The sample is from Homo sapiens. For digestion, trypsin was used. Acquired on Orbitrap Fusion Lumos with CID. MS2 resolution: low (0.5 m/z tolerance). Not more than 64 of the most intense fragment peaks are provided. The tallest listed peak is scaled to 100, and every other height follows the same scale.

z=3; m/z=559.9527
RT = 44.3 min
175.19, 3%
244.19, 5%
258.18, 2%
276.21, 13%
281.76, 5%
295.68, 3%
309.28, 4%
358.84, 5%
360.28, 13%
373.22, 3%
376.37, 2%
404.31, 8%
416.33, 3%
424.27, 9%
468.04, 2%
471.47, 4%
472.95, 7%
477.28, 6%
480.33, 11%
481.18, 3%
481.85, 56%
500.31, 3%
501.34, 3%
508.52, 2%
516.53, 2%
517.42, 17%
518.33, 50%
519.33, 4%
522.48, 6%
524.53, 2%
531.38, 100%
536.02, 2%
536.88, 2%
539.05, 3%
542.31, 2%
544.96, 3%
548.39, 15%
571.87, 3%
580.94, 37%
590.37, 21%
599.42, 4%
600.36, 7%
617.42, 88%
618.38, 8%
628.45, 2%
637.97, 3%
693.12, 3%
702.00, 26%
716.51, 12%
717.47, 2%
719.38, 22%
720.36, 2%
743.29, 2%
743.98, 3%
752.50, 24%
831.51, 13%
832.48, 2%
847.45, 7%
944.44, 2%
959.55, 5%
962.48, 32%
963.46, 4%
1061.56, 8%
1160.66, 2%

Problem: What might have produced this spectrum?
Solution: (tmt)-SC(cam)IEQDVVNQTR
Posterior probability: 0.99

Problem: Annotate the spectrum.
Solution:
175.19,y1+
276.21,y2+
309.28,y5++
358.84,y6++
360.28,b4++
404.31,y3+
416.33,y7++
424.27,b5++
472.95,b6-H2O++
477.28,b2+
480.33,y8++
481.85,b6++
500.31,y4-H2O+
518.33,y4+
519.33,y4+ 13C
522.48,b7-H2O++
531.38,b7++
544.96,y9++
571.87,b8-H2O++
580.94,b8++
590.37,b3+
599.42,y5-H2O+
600.36,y5-NH3+
617.42,y5+
618.38,y5+ 13C
637.97,b9++
702.00,b10++
716.51,y6+
717.47,y6+ 13C
719.38,b4+
720.36,b4+ 13C
752.50,b11++
831.51,y7+
832.48,y7+ 13C
847.45,b5+
959.55,y8+
962.48,b6+
963.46,b6+ 13C
1061.56,b7+
1160.66,b8+

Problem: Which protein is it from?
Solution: Gametocyte-specific factor 1 (GTSF1, Q8WW33), residues 75 to 86.

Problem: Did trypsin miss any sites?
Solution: Zero missed sites.